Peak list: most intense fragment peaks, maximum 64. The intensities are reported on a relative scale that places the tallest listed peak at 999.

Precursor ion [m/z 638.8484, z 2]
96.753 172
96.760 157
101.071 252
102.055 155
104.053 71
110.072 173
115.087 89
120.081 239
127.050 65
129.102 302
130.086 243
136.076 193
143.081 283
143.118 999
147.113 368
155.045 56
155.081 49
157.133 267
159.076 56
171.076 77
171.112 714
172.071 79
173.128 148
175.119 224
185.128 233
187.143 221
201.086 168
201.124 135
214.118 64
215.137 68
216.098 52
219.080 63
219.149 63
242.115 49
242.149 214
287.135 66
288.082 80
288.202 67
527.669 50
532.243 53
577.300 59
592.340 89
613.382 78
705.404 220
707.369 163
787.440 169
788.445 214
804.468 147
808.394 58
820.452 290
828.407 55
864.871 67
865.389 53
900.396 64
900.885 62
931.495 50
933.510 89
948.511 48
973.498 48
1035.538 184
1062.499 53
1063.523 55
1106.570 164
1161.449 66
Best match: AVASQLDANFLK (prob. 99%)
Calculated monoisotopic mass: 1275.6823 Da; Error: -0.0 ppm; Explained intensity: 46%; Bond coverage: 7 of 11; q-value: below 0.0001; Observed mass: 1275.682 Da; Order not shown by the fragments: A1-V2, A8-L11
Marked peaks: [(101.071, "immonium Q"), (120.081, "immonium F"), (129.102, "y1-H2O"), (130.086, "y1-NH3"), (143.118, "a2"), (147.113, "y1"), (171.112, "b2"), (242.149, "b3"), (287.135, "int ASQ"), (592.340, "y5"), (707.369, "y6"), (820.452, "y7"), (931.495, "y8-NH3"), (948.511, "y8"), (1035.538, "y9"), (1106.570, "y10")]

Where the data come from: Source species: Trichoplax sp. H2. Sample details: material: whole animals. Digestion was done with trypsin. Instrument: Q Exactive, HCD.